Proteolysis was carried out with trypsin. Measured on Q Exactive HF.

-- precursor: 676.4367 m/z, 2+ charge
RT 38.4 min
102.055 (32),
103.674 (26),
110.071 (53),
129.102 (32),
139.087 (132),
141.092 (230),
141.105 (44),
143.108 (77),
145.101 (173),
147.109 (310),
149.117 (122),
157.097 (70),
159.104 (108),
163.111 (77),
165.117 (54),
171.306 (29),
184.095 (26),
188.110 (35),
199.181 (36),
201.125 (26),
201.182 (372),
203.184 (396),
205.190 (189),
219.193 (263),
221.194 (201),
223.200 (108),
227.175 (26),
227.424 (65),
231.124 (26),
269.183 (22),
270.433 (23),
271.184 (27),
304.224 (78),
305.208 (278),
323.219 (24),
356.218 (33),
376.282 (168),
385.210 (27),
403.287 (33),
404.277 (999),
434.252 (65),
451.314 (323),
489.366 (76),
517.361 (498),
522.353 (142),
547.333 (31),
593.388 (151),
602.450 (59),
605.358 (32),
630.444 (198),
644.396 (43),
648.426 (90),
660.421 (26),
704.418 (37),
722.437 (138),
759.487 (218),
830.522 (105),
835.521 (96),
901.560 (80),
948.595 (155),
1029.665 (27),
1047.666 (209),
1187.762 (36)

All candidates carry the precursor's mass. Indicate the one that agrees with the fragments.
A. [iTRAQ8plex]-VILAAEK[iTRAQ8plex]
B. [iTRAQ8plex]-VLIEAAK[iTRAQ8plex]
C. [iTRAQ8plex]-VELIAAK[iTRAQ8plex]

Best fit: B

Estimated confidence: 0.99
Labelled peaks:
102.055	immonium E
199.181	int LI-28
227.175	int LI
305.208	intact tag
356.218	int LIE
376.282	a1
404.277	b1
451.314	y1
489.366	a2
517.361	b2
522.353	y2
593.388	y3
602.450	a3
630.444	b3
704.418	y4-18
722.437	y4
759.487	b4
830.522	b5
835.521	y5
901.560	b6
948.595	y6